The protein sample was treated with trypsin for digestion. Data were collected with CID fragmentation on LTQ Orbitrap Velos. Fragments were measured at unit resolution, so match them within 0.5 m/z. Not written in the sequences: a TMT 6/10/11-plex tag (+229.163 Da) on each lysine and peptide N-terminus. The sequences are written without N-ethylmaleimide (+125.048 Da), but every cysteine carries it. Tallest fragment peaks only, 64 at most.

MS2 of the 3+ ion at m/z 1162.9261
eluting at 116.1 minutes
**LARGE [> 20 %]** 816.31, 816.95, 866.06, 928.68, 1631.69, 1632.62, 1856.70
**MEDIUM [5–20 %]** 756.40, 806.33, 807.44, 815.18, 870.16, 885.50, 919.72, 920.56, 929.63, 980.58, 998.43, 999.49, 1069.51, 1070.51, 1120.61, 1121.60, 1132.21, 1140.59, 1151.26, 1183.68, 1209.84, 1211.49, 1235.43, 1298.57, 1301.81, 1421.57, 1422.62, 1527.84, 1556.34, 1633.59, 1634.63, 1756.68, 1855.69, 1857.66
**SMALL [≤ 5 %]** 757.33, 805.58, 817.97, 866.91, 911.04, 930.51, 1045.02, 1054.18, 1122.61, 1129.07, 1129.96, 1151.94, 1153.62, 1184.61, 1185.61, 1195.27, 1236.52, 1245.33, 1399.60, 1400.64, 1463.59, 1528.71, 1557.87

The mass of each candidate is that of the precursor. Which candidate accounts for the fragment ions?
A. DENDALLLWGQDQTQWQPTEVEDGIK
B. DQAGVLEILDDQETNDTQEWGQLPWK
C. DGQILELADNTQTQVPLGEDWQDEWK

Final answer: C, DGQILELADNTQTQVPLGEDWQDEWK. Matched fragment ions of the b and y series: 0 for A, 5 for B and 24 for C.

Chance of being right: 99%
Fragment assignments: 928.68 b15(2+) | 1632.62 y11 13C | 1631.69 y11 | 816.31 y11(2+) | 1856.70 b15 13C | 866.06 y12(2+) | 1855.69 b15 | 919.72 b15-18(2+) | 1069.51 b8 | 998.43 b7 | 980.58 y14(2+) | 1527.84 b12 | 1235.43 y7 | 1422.62 y22(2+) | 870.16 b14-18(2+) | 1070.51 b8 13C | 806.33 y4 | 1120.61 y6 | 885.50 b6 | 1298.57 b10 | 1421.57 y9 | 999.49 b7 13C | 756.40 b5 | 1209.84 y18(2+) | 1556.34 b25(2+) | 1756.68 b14 | 1301.81 y20(2+) | 1528.71 b12 13C | 1245.33 y19(2+) | 1236.52 y7 13C | 1399.60 b11 | 1151.94 y17(2+)